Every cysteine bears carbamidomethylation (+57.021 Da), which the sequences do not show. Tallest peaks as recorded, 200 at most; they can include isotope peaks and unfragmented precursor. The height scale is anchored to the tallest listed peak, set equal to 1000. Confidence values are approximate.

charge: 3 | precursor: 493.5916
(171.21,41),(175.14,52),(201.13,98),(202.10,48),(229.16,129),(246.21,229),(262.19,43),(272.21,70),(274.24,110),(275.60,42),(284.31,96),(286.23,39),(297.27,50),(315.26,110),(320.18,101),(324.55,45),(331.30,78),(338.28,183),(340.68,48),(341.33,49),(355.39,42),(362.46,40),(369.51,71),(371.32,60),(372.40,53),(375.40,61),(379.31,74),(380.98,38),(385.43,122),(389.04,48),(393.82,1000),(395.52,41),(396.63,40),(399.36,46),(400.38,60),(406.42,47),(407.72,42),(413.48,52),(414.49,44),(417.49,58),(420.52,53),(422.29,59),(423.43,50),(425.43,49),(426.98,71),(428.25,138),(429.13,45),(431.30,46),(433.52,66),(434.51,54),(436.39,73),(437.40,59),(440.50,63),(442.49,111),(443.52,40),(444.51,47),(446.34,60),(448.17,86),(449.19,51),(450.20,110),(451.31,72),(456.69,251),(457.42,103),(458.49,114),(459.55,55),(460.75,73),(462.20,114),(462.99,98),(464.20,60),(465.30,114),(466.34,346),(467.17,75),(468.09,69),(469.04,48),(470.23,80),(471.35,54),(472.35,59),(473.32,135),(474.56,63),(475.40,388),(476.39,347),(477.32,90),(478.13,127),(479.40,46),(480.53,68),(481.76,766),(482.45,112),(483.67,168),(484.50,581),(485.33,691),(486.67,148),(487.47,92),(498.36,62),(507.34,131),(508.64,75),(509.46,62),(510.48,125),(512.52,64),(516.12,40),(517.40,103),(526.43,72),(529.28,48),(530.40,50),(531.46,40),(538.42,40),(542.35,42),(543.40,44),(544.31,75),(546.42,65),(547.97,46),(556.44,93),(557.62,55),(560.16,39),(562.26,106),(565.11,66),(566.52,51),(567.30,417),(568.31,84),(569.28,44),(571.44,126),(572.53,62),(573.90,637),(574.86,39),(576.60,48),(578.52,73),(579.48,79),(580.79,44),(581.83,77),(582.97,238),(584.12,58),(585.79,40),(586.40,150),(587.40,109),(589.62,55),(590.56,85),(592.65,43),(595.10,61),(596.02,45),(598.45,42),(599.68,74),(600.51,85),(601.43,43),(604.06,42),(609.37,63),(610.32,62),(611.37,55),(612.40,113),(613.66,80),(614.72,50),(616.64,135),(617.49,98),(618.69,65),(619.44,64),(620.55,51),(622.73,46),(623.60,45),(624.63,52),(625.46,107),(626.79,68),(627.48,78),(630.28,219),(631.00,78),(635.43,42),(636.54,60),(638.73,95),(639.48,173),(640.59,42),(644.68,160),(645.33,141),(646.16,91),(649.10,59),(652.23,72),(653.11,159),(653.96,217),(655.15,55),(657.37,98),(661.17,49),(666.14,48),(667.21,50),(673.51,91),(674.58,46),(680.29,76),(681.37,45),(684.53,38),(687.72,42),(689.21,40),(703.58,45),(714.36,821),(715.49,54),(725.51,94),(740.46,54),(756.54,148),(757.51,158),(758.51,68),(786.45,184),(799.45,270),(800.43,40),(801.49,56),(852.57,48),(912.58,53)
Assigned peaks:
m/z 175.14: y1+ +R
m/z 338.28: y2+ +Y
m/z 466.34: y3+ +Q
m/z 567.30: y4+ +T
m/z 462.20: y8++
m/z 582.97: y10++ +IQ
m/z 639.48: y11++ +I
m/z 315.26: b3+ +NSI
m/z 428.25: b4+ +I
m/z 556.44: b5+ +Q
m/z 627.48: b6+ +A
m/z 684.53: b7+ +G
m/z 799.45: b8+ +D
m/z 912.58: b9+ +L
m/z 507.34: b10++ +T
m/z 571.44: b11++ +Q
m/z 653.11: b12++ +Y
m/z 429.13: b4+ 13C
m/z 467.17: y3+ 13C
m/z 568.31: y4+ 13C
m/z 800.43: b8+ 13C
Candidates, best first:
1) NSIIQAGDLTQYR [99%]
Elemental formula: C63H103N19O22
Theoretical neutral mass: 1477.7525 Da
Error: +0.3 ppm
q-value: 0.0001
Order not shown by the fragments: N1-S2

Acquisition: The sample was prepared from Magallana gigas. The enzyme used for digestion was trypsin. Low-resolution MS/MS; allow 0.5 m/z on fragment masses.